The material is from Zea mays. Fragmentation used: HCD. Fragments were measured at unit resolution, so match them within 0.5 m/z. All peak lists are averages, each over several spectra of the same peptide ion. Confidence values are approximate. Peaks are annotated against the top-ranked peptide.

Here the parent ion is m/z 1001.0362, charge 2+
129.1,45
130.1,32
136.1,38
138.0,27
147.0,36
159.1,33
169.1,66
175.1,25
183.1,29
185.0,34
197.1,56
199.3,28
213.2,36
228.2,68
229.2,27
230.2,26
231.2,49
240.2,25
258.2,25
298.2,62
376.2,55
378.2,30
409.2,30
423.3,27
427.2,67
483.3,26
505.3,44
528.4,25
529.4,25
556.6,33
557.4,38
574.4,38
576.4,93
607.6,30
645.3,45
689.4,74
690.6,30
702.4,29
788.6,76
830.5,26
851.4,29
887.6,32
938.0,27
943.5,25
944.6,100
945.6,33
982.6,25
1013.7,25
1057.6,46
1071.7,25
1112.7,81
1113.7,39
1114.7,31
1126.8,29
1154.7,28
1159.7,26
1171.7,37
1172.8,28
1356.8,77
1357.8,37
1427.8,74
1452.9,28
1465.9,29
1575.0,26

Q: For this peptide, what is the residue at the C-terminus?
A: Lysine (K).

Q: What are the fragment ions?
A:
ion	m/z
y1-18	129.1
a2	169.1
b2	197.1
y2-17	258.2
b3	298.2
y3	376.2
b4-18	409.2
b4	427.2
y4	505.3
y10^2+	529.4
b5	574.4
y5	576.4
b6	645.3
y6	689.4
b7	702.4
y7	788.6
b8	830.5
y8	887.6
y18-18^2+	943.5
y9	944.6
y9 isotope	945.6
y10	1057.6
y11-17	1154.7
y11	1171.7
y11 isotope	1172.8
y13	1356.8
y13 isotope	1357.8
y14	1427.8
y15	1575.0

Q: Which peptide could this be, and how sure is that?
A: PVTEFAGQNIGVVIAETQK
Assignment confidence: 99%

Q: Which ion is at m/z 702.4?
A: That's b7 at m/z 702.4, in other words the first 7 residues (PVTEFAG), charge 1+.